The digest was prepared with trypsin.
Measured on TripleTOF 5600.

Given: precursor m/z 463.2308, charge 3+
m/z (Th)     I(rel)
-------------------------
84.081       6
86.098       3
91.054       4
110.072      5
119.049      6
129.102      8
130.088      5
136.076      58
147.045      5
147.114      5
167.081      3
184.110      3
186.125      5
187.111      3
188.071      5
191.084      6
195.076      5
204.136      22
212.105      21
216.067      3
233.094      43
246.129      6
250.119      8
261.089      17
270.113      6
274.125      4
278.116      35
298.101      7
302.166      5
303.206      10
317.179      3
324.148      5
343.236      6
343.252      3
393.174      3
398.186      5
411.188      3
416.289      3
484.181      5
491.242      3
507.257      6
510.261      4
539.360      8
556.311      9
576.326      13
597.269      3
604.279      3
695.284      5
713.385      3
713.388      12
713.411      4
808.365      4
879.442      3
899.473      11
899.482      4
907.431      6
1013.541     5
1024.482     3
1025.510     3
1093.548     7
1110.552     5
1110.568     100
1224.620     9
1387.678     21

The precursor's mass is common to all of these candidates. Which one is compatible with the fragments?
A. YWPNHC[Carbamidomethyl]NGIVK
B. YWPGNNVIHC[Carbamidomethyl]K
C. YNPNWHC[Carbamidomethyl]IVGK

C
Matches among the b and y ions: 3 for A, 2 for B and 11 for C.

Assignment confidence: confident, 99%
Peak labels: y1 (147.11); y2 (204.14); y3 (303.21); y4 (416.29); y5 (576.33); y6 (713.39); y7 (899.47); y8^2 (507.26); y9 (1110.55); y10 (1224.62); b2 (278.12); y1-18 (129.10); y1-17 (130.09); y2-18 (186.13); y2-17 (187.11); y9-17 (1093.55); b2-17 (261.09); a2 (250.12); prec (1387.68); internal PNW (398.19); internal HC[Carbamidomethyl]I (411.19); internal WHC[Carbamidomethyl] (484.18); internal HC[Carbamidomethyl]IV (510.26); internal WHC[Carbamidomethyl]I (597.27); internal PNWHC[Carbamidomethyl] (695.28); internal PNWHC[Carbamidomethyl]I (808.37); K-17 immonium (84.08); L/I immonium (86.10); H immonium (110.07); Y immonium (136.08)